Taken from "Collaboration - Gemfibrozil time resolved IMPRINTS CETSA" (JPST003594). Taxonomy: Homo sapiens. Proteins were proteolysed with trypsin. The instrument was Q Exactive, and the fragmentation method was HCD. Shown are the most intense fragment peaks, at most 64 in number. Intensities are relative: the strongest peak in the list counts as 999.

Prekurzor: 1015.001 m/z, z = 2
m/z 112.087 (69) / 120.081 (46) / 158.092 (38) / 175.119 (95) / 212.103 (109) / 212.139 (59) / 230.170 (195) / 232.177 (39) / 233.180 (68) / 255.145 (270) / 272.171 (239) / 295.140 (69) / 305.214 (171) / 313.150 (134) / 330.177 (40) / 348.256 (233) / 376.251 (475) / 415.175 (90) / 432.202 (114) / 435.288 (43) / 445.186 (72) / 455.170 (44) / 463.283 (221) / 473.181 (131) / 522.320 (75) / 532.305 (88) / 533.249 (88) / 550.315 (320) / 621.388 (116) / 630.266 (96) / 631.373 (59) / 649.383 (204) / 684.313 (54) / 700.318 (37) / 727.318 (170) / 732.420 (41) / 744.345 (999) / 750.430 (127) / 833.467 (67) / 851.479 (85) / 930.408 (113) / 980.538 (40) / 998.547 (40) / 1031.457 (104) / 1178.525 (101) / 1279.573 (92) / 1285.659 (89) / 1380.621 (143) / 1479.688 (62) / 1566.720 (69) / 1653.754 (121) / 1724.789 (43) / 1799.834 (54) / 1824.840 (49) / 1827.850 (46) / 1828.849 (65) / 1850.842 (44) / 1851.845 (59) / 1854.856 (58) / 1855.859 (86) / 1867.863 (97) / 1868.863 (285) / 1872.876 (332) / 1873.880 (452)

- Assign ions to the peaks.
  [(175.119, "y1 +R"), (272.171, "y2 +P"), (432.202, "y3 +C[+57.0215]"), (533.249, "y4 +T"), (744.345, "y6 +PN"), (930.408, "y8 +GE"), (1031.457, "y9 +T"), (1178.525, "y10 +F"), (1279.573, "y11 +T"), (1380.621, "y12 +T"), (1479.688, "y13 +V"), (1566.720, "y14 +S"), (1653.754, "y15 +S"), (376.251, "b1 +[+304.2071]-A"), (463.283, "b2 +S"), (550.315, "b3 +S"), (649.383, "b4 +V"), (750.430, "b5 +T"), (851.479, "b6 +T"), (998.547, "b7 +F"), (1285.659, "b10 +TGE"), (158.092, "y1-NH3"), (255.145, "y2-NH3"), (415.175, "y3-NH3"), (630.266, "y5-NH3"), (727.318, "y6-NH3"), (532.305, "b3-H2O"), (631.373, "b4-H2O"), (732.420, "b5-H2O"), (833.467, "b6-H2O"), (980.538, "b7-H2O"), (348.256, "a1"), (435.288, "a2"), (522.320, "a3"), (621.388, "a4"), (212.103, "internal PN"), (295.140, "internal PNT-H2O"), (313.150, "internal PNT"), (473.181, "internal PNTC[+57.0215]"), (112.087, "immonium R-NH3"), (120.081, "immonium F"), (305.214, "tag ion")]

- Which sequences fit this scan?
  {"[+304.2071]-ASSVTTFTGEPNTC[+57.0215]PR": "high"}

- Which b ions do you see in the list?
  b1, b2, b3, b4, b5, b6, b7 and b10.

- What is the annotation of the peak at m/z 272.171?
  m/z 272.171 is due to y2, that is, the last 2 residues (PR), charge 1+.